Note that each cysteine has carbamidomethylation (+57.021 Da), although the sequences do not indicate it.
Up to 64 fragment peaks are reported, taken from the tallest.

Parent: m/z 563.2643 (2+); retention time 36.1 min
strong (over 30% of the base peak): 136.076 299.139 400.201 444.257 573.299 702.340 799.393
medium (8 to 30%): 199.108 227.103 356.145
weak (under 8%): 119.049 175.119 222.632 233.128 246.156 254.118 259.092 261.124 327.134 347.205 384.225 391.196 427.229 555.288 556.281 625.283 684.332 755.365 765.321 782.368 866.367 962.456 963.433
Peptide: YYPEEPTAR
How sure: 99%
Formula: C51H72N12O17 | Matched intensity: 98% | Bonds covered: 8 of 8 | From protein: Uncharacterized protein (EHI_163240, C4MBJ8) | Protein positions: 53-61 | Organism: Entamoeba histolytica | Neutral mass: 1124.514 Da | Order not fixed by the main ion series: none
Peaks accounted for: Y immonium (136.076), y1 (175.119), int(PT) (199.108), y4^2 (222.632), int(PE) (227.103), int(YP-28) (233.128), y2 (246.156), int(EE) (259.092), int(YP) (261.124), a2 (299.139), b2 (327.134), y3 (347.205), int(PEE) (356.145), y7-18^2 (391.196), y7^2 (400.201), y4-17 (427.229), y4 (444.257), y5-18 (555.288), y5 (573.299), int(PEEPTA) (625.283), y6-18 (684.332), y6 (702.340), y7-17 (782.368), y7 (799.393), y8 (962.456)

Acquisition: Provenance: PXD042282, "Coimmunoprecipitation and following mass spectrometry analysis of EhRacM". Sample organism: Entamoeba histolytica HM-1:IMSS. Recorded for this sample: strain: HM-1:IMSS; material: trophozoites; genotype: empty vector (pEhEx-HA mock); treatment: DSP crosslinking; medium: BIS medium; extract: anti-HA co-immunoprecipitation eluate. Enzyme used for proteolysis: trypsin. The data come from Orbitrap Fusion Lumos.